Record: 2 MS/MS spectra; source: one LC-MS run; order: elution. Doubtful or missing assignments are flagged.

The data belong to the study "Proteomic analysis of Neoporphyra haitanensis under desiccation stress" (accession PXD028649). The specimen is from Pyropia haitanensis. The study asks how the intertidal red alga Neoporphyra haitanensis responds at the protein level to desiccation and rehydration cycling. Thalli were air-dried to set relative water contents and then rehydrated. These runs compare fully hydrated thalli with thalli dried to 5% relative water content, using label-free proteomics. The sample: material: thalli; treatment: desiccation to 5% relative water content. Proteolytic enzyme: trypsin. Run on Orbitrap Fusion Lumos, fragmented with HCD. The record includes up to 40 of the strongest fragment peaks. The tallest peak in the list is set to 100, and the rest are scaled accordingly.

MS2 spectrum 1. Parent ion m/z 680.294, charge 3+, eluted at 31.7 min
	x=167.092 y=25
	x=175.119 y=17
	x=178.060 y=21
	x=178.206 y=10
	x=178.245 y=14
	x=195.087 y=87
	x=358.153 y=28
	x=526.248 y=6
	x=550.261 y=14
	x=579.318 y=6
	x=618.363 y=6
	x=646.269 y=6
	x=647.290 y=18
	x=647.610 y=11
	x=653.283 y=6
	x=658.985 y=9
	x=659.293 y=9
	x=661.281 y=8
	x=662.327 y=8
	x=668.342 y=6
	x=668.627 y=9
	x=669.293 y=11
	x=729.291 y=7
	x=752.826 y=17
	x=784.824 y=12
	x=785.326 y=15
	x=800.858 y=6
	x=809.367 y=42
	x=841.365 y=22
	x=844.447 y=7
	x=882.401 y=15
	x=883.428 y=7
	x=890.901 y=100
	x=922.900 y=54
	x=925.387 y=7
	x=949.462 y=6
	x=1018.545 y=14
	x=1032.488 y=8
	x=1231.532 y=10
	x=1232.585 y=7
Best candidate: GHYLNVTAATMEDM(+15.99)YER with a sodium ion in place of a proton (+21.982 Da); the site is not settled
Reliability: speculative
What each peak is:
175.119	y1+
729.291	y5+
784.824	y13++
841.365	y14++
922.900	y15++
195.087	b2+
358.153	b3+
550.261	y4-CH4SO+
752.826	y13-CH4SO++
809.367	y14-CH4SO++
890.901	y15-CH4SO++
647.290	b12-NH3++
167.092	a2+
785.326	y13++ iso1

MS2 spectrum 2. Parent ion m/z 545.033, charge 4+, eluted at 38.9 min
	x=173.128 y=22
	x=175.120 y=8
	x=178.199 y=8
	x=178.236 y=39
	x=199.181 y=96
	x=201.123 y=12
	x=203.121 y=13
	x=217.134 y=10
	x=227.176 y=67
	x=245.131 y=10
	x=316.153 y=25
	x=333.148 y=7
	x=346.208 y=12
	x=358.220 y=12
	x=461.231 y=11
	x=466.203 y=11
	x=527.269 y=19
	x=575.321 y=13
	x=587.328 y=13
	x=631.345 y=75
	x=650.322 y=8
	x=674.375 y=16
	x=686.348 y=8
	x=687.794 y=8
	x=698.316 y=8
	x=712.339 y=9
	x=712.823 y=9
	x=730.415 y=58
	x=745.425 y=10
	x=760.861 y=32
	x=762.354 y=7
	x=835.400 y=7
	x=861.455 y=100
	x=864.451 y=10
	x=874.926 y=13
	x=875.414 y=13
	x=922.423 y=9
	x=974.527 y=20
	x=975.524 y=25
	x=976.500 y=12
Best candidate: ILSLDLPHGGHLSHGFMTDK via the M+2 peak
Reliability: fair
What each peak is:
698.316	y6+
835.400	y7+
922.423	y8+
712.339	y13++
760.861	y14++
874.926	y16++
650.322	y18+++
227.176	b2+
199.181	a2+
316.153	int SLD